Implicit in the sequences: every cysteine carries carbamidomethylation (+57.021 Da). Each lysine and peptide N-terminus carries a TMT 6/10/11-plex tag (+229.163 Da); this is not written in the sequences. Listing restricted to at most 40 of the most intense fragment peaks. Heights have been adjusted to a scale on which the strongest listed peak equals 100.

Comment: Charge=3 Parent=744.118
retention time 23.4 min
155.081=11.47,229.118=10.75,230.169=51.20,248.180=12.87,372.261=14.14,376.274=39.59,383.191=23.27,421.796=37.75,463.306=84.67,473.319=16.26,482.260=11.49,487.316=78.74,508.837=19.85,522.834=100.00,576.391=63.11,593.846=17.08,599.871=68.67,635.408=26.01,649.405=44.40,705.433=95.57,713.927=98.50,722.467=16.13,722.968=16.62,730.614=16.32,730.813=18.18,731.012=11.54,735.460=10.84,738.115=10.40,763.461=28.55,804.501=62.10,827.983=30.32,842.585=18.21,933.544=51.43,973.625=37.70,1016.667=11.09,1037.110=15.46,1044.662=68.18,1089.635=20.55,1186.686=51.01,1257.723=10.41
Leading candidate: not identified

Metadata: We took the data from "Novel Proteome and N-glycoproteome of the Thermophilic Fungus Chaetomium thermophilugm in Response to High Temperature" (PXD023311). Species of origin: Thermochaetoides thermophila. The sample: strain: CGMCC 3.17990; material: mycelium; medium: CCM medium; time: 3 days growth; temperature: 30, 50 and 55 °C mixed in one TMT set; fraction: 11. Cleaved with trypsin. Mass spectrometer: Q Exactive Plus. Fragmentation method: HCD.